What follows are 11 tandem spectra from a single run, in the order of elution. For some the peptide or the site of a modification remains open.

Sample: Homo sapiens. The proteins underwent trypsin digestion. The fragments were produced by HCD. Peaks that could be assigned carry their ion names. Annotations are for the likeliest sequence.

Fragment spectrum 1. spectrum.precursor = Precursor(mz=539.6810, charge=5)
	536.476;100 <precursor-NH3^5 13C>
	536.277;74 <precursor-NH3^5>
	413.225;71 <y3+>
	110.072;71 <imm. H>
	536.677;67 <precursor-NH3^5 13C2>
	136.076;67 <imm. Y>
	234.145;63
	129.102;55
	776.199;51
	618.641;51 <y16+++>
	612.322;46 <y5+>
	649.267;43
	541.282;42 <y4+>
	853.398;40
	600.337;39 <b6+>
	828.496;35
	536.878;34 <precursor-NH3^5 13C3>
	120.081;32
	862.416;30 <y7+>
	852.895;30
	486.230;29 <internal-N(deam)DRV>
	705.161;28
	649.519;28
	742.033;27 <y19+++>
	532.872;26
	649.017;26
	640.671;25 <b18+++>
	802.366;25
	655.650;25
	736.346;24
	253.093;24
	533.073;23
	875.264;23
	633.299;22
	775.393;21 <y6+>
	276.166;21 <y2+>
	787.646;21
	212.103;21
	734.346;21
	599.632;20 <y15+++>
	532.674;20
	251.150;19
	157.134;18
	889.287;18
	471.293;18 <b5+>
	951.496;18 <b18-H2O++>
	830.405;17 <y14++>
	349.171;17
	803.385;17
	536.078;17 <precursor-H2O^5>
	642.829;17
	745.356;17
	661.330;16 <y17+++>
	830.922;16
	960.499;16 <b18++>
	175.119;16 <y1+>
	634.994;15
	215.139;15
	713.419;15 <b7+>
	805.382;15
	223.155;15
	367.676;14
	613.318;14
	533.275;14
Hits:
- KGTAIELQGHN(deam)DRVQALSYAQHTR (45%)
- KGTAIELQGHNDRVQ(deam)ALSYAQHTR (40%)
- KGTAIELQ(deam)GHNDRVQALSYAQHTR (10%)
Too few site-determining ions to place the modification firmly.
Organism: Homo sapiens

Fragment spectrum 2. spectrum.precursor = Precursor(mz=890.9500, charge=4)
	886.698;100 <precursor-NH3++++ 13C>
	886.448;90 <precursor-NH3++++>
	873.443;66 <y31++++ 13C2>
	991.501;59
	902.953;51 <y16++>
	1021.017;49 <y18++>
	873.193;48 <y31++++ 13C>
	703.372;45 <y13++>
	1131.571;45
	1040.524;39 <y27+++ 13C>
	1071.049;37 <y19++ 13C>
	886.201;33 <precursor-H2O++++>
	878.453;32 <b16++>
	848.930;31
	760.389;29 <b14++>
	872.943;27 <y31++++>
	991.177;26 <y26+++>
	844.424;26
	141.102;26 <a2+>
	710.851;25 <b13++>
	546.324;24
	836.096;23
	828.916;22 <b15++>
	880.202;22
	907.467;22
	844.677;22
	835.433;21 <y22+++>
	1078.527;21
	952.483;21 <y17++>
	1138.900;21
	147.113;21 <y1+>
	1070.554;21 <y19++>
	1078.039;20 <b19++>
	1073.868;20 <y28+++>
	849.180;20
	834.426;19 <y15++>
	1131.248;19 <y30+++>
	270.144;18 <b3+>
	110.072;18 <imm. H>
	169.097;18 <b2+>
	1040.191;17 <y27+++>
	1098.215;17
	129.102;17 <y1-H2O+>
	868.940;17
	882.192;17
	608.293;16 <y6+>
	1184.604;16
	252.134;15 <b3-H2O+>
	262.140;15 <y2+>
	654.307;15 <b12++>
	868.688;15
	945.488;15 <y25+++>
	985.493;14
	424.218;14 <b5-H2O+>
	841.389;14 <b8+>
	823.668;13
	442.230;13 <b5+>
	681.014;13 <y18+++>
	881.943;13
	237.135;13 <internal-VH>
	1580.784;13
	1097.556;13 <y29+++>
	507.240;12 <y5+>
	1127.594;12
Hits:
- APTATFHDSKHNIVHVHFDATRGWLLTSGTDK selected as M+1 (90%)
Chemical formula: C159H239N47O47
Organism: Homo sapiens

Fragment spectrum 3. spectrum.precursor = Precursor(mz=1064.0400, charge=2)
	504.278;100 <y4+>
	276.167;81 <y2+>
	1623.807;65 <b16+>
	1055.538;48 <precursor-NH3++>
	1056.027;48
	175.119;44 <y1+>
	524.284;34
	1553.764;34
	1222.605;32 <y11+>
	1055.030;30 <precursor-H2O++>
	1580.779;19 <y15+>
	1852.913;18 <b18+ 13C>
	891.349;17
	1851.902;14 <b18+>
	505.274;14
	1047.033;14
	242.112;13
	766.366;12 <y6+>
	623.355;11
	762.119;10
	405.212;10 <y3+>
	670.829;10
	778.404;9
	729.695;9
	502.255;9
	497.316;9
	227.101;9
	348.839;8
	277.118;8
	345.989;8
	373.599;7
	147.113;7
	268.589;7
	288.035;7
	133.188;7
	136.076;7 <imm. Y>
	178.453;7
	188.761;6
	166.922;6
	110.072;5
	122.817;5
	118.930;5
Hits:
- LGGYRTSAVASGLQFDVETR (90%)
Chemical formula: C92H147N27O31
Organism: Homo sapiens

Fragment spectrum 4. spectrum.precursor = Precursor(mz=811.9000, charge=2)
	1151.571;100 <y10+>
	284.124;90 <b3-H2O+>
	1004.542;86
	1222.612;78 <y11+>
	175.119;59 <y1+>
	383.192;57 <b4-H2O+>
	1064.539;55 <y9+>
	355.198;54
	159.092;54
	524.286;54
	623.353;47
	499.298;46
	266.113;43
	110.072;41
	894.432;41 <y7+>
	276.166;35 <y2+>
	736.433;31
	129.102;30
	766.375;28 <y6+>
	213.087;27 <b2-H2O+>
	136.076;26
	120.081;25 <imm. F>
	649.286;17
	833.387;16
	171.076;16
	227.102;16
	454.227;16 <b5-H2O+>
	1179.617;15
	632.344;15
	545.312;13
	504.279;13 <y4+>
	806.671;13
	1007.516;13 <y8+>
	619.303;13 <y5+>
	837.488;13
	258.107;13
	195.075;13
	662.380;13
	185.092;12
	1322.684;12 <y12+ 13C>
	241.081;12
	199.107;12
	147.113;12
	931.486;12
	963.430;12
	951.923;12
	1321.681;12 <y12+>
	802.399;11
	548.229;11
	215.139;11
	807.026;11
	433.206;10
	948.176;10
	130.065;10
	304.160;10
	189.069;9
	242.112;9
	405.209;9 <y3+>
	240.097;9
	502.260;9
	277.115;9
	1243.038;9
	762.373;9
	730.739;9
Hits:
- (ac)-TSAVASGLQFDVETR (99%)
Chemical formula: C69H111N19O26
Organism: Homo sapiens

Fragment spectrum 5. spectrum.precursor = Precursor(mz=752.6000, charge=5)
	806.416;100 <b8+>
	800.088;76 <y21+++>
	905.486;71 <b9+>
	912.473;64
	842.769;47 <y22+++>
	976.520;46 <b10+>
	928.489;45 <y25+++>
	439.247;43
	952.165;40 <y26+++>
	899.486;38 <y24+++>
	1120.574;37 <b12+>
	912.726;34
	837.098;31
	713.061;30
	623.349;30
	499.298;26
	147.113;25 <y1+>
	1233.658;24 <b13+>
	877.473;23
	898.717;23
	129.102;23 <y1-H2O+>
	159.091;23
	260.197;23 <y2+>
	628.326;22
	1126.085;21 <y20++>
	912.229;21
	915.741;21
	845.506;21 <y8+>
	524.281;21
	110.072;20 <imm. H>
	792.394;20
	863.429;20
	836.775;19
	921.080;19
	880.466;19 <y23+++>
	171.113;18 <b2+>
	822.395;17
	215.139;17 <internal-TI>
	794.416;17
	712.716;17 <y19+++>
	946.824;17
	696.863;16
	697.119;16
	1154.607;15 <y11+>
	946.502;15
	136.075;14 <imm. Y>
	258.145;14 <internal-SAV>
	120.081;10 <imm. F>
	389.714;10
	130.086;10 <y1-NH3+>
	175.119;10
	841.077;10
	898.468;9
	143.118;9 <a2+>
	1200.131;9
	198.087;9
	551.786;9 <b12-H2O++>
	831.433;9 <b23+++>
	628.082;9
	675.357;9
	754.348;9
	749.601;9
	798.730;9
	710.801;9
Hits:
- LGGYRTSAVASGLQFDVETRHVFIGDHSGQVTILK (90%)
Chemical formula: C167H264N48O51
Organism: Homo sapiens

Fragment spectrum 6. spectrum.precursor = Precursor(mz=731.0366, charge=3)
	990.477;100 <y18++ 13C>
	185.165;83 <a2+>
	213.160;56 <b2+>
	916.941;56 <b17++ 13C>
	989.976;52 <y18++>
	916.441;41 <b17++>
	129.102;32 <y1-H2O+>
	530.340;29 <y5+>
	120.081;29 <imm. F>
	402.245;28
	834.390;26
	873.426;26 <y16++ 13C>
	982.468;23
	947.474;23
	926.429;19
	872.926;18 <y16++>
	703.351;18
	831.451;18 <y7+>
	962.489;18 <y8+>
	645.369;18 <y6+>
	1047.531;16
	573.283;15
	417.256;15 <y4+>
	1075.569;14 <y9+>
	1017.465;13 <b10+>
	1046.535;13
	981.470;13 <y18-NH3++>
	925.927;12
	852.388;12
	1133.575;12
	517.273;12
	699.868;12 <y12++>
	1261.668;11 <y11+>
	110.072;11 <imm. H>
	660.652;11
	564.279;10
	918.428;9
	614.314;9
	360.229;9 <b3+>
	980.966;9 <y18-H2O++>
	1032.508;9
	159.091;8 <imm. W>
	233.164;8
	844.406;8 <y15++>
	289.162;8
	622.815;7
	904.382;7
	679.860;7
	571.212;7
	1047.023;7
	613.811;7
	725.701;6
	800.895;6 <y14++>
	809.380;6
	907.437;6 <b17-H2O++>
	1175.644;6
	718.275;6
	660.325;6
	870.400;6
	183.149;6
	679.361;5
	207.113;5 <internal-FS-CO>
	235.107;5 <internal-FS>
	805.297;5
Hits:
- VLFSGSSDHSVIMWDIGGRK (99%)
Chemical formula: C97H151N27O29S
Organism: Homo sapiens

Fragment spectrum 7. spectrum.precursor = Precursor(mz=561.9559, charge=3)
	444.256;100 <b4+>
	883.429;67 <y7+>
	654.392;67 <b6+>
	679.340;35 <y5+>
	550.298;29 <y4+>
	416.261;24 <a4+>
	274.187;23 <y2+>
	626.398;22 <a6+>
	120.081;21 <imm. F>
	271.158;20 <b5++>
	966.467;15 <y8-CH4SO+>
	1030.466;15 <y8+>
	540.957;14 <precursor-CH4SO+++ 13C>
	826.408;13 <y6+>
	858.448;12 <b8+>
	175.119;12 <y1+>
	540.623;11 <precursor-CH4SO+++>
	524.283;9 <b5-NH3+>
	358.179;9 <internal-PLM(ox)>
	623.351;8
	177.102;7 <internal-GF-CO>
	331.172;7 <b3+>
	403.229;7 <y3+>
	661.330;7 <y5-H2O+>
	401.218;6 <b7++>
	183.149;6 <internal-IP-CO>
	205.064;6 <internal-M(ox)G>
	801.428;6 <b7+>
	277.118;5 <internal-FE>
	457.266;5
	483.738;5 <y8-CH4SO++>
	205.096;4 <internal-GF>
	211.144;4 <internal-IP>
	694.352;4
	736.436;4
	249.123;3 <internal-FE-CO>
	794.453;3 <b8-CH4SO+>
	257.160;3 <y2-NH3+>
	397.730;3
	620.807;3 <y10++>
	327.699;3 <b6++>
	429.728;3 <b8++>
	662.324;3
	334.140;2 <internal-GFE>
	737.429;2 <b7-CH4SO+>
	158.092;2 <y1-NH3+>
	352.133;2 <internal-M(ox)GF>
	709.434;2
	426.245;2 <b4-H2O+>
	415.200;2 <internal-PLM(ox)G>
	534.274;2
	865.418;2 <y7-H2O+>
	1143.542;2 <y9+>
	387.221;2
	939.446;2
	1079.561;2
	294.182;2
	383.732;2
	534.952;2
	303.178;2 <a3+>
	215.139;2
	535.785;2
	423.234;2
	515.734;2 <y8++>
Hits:
- RSSIPLM(ox)GFEFEVR (99%)
Chemical formula: C75H118N20O22S
Organism: Homo sapiens

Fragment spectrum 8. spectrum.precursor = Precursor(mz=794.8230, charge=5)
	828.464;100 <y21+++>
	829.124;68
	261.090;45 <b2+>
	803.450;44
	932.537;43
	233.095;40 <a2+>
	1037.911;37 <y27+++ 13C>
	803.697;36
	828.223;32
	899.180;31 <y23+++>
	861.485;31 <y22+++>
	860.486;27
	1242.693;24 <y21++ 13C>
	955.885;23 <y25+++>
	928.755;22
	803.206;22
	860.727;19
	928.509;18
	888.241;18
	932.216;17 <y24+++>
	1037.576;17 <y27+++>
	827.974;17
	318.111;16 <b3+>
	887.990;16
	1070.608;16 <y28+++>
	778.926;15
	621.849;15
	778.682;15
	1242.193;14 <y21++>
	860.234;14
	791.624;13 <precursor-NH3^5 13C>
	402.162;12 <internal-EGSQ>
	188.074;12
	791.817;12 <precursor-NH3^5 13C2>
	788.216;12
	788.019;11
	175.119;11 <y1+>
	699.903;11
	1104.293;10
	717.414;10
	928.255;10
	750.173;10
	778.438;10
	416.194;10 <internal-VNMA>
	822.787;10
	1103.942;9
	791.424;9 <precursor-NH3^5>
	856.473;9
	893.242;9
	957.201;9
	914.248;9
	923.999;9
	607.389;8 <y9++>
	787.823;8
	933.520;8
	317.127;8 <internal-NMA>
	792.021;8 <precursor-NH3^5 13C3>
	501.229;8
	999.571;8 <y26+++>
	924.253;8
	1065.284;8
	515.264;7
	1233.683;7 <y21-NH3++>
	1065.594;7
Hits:
- MEGSQEVVNMAVIVPKEEGVISVSEDRTVRVWLKR (90%)
Chemical formula: C172H289N49O54S2
Organism: Homo sapiens

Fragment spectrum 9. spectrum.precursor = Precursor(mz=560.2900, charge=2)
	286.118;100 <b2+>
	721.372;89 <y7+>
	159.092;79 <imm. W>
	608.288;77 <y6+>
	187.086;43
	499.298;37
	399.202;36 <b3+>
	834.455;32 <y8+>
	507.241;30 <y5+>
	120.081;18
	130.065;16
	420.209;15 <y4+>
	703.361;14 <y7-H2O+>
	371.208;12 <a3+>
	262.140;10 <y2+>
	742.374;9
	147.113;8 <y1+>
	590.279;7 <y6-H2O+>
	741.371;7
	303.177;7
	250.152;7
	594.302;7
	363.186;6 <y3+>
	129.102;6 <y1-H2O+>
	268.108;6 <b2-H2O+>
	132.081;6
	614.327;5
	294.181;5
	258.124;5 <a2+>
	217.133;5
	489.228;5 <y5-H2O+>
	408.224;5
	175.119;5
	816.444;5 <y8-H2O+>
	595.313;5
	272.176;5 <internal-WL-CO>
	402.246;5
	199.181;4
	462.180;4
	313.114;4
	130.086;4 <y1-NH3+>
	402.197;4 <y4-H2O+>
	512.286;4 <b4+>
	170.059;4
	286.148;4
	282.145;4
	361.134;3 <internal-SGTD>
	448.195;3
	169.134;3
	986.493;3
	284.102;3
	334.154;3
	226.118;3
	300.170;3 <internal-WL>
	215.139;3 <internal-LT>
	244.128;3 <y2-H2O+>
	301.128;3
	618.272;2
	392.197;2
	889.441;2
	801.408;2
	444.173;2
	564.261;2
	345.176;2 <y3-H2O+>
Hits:
- (ac)-GWLLTSGTDK (99%)
Chemical formula: C50H78N12O17
Organism: Homo sapiens

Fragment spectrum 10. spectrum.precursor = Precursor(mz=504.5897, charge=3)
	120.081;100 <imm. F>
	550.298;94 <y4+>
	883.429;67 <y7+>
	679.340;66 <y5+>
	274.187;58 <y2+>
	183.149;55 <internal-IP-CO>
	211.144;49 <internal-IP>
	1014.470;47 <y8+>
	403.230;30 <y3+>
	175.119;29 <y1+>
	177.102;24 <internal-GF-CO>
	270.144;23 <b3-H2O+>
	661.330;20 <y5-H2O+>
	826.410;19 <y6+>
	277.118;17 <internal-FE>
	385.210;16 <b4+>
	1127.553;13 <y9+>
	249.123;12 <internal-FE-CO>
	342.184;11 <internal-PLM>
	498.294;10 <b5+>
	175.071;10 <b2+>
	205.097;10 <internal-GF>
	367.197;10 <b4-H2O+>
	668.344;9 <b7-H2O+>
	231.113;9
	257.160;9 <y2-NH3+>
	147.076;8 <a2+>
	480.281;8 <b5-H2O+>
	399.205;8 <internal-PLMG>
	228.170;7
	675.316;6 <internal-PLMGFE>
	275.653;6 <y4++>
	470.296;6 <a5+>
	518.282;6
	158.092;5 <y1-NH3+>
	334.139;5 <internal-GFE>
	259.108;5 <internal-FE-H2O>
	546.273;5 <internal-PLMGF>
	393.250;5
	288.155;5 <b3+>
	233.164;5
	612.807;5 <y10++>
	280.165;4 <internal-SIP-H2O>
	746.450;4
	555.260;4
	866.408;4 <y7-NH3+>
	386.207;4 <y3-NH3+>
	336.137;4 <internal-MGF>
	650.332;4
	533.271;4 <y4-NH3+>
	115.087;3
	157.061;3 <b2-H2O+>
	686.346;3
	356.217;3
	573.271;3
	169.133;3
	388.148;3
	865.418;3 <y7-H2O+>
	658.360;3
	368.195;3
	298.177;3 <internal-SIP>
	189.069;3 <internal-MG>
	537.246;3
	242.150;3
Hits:
- SSIPLMGFEFEVR (99%)
Chemical formula: C69H106N16O20S
Organism: Homo sapiens

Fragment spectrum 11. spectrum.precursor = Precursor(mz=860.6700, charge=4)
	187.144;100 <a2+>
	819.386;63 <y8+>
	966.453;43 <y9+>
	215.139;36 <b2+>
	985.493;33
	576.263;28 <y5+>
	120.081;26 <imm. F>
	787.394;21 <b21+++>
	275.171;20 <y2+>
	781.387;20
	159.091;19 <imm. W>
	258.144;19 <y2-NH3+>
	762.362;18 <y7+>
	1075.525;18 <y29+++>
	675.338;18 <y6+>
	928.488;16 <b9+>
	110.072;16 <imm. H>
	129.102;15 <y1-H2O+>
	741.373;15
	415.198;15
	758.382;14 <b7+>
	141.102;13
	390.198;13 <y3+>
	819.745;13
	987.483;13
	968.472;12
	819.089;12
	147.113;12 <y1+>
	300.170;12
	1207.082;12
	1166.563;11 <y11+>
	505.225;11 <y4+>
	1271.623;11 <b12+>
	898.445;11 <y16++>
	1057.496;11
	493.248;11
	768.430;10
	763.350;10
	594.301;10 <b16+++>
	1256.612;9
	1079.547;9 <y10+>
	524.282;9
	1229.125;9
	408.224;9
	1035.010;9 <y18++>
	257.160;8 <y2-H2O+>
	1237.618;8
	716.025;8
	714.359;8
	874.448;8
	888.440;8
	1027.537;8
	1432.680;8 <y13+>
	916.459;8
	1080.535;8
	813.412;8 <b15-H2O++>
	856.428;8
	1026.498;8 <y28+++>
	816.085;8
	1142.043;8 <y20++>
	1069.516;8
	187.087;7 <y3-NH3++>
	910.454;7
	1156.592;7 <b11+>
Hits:
- TIFTGHTAVVEDVSWHLLHESLFGSVADDQK selected as M+1 (90%)
Chemical formula: C155H232N40O49
Organism: Homo sapiens